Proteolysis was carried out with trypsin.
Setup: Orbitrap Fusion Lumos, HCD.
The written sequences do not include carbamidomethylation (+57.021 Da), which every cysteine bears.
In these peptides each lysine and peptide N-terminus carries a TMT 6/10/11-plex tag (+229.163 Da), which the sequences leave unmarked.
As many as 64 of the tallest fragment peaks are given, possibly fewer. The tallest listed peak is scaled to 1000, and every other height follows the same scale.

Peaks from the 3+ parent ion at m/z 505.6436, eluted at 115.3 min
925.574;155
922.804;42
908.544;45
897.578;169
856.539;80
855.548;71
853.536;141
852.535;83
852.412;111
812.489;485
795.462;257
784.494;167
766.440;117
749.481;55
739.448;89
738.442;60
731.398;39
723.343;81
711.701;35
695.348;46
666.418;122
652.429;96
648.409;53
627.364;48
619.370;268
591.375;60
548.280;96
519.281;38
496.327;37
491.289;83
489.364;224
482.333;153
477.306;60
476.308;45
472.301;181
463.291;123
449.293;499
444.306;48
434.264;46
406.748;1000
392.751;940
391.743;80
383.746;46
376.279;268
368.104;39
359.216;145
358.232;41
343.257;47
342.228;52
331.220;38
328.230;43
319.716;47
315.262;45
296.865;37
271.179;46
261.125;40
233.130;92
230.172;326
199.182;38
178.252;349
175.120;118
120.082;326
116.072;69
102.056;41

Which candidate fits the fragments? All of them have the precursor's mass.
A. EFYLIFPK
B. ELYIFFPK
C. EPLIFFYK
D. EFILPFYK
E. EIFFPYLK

E: EIFFPYLK. Series b and y, matched ions: 2 for A, 3 for B, 2 for C, 3 for D and 8 for E.

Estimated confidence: confident
Assigned peaks:
E immonium: 102.056
F immonium: 120.082
tag ion: 230.172
a1: 331.220
b1: 359.216
y1: 376.279
a2: 444.306
b2: 472.301
y2: 489.364
a3: 591.375
b3: 619.370
y3: 652.429
a4: 738.442
y4: 749.481
b4: 766.440